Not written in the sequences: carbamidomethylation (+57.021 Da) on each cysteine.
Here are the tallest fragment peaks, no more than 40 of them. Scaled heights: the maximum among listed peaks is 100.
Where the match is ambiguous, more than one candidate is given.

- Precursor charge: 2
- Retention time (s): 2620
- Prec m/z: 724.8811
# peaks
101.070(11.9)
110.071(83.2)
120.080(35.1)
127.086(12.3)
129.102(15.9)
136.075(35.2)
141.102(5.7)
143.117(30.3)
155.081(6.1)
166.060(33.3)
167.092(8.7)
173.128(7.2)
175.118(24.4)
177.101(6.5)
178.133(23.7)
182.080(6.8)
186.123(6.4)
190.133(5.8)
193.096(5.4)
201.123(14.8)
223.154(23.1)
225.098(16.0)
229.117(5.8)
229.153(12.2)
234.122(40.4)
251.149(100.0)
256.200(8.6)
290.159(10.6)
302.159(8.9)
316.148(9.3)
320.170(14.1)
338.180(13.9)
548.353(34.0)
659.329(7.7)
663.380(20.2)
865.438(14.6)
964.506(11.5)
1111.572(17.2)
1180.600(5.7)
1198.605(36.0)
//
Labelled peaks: [(110.071, "immonium H"), (120.080, "immonium F"), (175.118, "y1+"), (201.123, "internal-DI-CO"), (223.154, "a2+"), (225.098, "internal-HS"), (229.117, "internal-DI"), (251.149, "b2+"), (320.170, "b3-H2O+"), (338.180, "b3+"), (548.353, "y4+"), (659.329, "y11-H2O++"), (663.380, "y5+"), (865.438, "y7+"), (964.506, "y8+"), (1111.572, "y9+"), (1180.600, "y10-H2O+"), (1198.605, "y10+")]
Best match: LHSFVSDDIFLR
Confidence: 0.99
PTMs: none
Molecular formula: C67H101N17O19
Monoisotopic mass: 1447.7460 Da
Precursor mass error: +1.2 ppm
Explained intensity: 61%
Backbone bonds with an ion: 7 of 11
Measured neutral mass: 1447.748 Da

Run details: Enzymatic digestion was performed using trypsin. Fragmentation by HCD.